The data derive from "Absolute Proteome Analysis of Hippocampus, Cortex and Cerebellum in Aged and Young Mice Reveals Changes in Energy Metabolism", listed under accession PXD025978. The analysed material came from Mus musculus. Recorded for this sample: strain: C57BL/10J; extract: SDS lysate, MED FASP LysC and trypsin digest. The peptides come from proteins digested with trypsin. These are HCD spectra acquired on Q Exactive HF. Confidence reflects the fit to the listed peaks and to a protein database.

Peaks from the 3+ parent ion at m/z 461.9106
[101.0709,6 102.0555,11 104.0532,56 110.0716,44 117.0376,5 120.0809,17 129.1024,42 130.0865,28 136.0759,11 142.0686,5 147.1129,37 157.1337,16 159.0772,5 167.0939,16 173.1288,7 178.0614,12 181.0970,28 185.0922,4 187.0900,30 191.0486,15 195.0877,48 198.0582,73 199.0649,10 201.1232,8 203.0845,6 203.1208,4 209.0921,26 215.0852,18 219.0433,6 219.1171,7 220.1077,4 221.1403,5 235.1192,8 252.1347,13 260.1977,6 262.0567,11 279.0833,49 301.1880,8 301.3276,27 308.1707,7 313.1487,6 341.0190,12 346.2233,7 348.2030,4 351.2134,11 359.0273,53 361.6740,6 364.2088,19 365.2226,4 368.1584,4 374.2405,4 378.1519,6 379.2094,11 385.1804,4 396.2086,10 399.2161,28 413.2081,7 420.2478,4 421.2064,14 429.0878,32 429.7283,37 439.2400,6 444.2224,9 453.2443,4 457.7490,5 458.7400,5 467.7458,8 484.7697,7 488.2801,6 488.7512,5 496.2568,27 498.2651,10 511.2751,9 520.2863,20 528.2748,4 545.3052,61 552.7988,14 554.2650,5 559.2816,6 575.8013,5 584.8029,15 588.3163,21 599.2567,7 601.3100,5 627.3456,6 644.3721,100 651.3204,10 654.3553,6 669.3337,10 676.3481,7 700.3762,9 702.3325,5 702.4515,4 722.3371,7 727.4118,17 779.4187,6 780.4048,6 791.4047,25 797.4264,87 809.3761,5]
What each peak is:
m/z 147.1129: y1 +K
m/z 700.3762: y6
m/z 797.4264: y7 +P
m/z 399.2161: y7++
m/z 467.7458: y8++ +H
m/z 496.2568: y9++ +G
m/z 552.7988: y10++ +L
m/z 588.3163: y11++ +A
m/z 209.0921: b2 +[Gln->pyro-Glu]-QP
m/z 129.1024: y1-H2O
m/z 130.0865: y1-NH3
m/z 498.2651: y4-NH3
m/z 779.4187: y7-H2O
m/z 780.4048: y7-NH3
m/z 458.7400: y8-H2O++
m/z 181.0970: a2
m/z 252.1347: a3
m/z 308.1707: int. LGH
m/z 379.2094: int. ALGH
m/z 439.2400: int. PGQR
m/z 651.3204: int. PGQRPD
m/z 101.0709: Q immonium
m/z 110.0716: H immonium
Proposed peptide: [Gln->pyro-Glu]-QPALGHPGQRPDK
Confidence: confident, 99%
Calculated monoisotopic mass: 1382.7055 Da; Mass error: +3.2 ppm; Share of listed intensity explained: 30%; Cleavages seen: 7 of 12; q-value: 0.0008; From protein: Tight junction protein 1 (Tjp1, P39447); Species: Mus musculus; Observed mass: 1382.710 Da; Order not shown by the fragments: Q1-P2, G8-D12